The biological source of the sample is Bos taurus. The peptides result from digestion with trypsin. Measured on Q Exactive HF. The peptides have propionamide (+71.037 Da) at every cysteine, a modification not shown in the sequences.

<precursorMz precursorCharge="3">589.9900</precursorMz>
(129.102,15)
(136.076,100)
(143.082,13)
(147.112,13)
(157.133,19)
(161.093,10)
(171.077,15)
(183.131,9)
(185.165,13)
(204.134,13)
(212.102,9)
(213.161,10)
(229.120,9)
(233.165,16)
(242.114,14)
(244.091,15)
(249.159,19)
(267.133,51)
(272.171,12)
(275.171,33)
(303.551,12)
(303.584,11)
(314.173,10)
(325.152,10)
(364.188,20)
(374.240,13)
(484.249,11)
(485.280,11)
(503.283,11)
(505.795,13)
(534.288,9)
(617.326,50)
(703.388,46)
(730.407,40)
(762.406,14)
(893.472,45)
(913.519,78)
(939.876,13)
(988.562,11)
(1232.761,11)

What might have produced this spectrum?
STALELFLYLNEVAGK (prob. 99%)

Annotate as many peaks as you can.
y(1)-H2O (129.102), imm Y (136.076), y(1) (147.112), a(2) (161.093), b(2)-H2O (171.077), y(2) (204.134), int(EV) (229.120), b(3)-H2O (242.114), int(NE) (244.091), y(3) (275.171), int(ALE) (314.173), y(4) (374.240), y(5) (503.283), y(6) (617.326), y(7) (730.407), b(7) (762.406), y(8) (893.472)